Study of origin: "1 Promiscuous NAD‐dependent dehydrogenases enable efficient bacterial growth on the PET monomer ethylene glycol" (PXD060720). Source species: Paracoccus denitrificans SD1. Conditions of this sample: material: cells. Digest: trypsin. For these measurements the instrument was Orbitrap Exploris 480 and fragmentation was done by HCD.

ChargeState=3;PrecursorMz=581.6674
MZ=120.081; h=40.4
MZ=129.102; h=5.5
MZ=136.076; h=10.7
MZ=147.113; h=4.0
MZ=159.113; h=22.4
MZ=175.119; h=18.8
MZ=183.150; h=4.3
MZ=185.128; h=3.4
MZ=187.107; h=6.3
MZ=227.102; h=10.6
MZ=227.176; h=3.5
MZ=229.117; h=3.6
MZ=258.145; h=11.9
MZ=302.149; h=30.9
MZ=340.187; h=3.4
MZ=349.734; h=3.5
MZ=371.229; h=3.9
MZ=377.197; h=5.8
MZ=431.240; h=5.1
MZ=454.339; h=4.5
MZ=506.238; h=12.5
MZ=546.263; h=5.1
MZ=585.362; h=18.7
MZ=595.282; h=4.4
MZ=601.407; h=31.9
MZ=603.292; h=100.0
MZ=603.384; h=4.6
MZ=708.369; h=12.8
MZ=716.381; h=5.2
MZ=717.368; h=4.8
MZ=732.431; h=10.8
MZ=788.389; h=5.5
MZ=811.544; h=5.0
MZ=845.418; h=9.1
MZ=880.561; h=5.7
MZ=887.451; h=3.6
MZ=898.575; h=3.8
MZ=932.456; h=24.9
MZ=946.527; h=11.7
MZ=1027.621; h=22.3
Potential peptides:
  KLLVFPLSELPEMAR | 99%
Mods: none
Molecular formula: C81H135N19O21S
Calculated mass: 1741.9801 Da
Precursor error: +0.2 ppm
Share of listed intensity explained: 68%
Taxon: Paracoccus denitrificans
Measured neutral mass: 1741.980 Da
Residues the ladder does not order: K1-V4, M13-A14
Annotation: 603.292 = y5, 120.081 = imm. F, 601.407 = b5, 302.149 = y5(2+), 932.456 = y8, 1027.621 = b9, 175.119 = y1, 506.238 = y4, 227.102 = int. PE, 845.418 = y7, 377.197 = y3, 880.561 = b8-H2O, 716.381 = y6, 811.544 = b7, 454.339 = b4, 898.575 = b8, 227.176 = int. LL, 349.734 = b6(2+), 340.187 = int. ELP